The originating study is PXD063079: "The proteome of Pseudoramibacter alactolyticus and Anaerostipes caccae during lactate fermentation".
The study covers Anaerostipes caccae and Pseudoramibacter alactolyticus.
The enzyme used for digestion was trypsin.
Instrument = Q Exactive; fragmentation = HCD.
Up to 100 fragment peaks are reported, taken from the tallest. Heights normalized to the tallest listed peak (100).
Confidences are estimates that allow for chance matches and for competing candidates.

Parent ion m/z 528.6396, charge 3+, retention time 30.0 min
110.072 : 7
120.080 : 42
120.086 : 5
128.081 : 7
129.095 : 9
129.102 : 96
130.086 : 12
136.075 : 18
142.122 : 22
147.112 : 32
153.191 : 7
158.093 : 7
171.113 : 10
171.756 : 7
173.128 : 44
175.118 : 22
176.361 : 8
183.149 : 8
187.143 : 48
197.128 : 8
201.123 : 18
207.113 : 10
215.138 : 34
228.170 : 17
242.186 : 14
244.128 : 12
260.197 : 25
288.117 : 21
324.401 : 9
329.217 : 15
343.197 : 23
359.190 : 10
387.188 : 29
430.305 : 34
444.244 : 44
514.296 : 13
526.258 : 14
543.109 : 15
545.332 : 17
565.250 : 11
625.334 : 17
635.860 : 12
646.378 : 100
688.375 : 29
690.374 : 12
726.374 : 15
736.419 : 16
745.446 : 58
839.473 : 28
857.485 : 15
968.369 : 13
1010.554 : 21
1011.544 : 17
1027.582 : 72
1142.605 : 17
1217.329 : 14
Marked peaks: y1 +K = 147.11; y2 +L = 260.20; y4 +AV = 430.31; y5 +D = 545.33; y6 +T = 646.38; y7 +V = 745.45; y10 +PGQ = 1027.58; y10²⁺ = 514.30; y11 +D = 1142.61; y12²⁺ +K = 635.86; b2 +IT = 215.14; b8 = 839.47; y1-H2O = 129.10; y1-NH3 = 130.09; y2-H2O = 242.19; y10-NH3 = 1010.55; b2-H2O = 197.13; a2 = 187.14; internal AV = 171.11; internal TV-CO = 173.13; internal TV = 201.12; internal VK = 228.17; internal KD = 244.13; internal TVK = 329.22; internal VKD = 343.20; internal VTDA = 387.19; internal TVKD = 444.24
Peptide call: ITVKDPGQVTDAVLK, 99%
Modified residues: none | Calculated mass: 1582.8930 Da | Intensity explained: 68% | Protein match: PTS system, glucose-like IIB component (HMP0721_1364, E6MH79)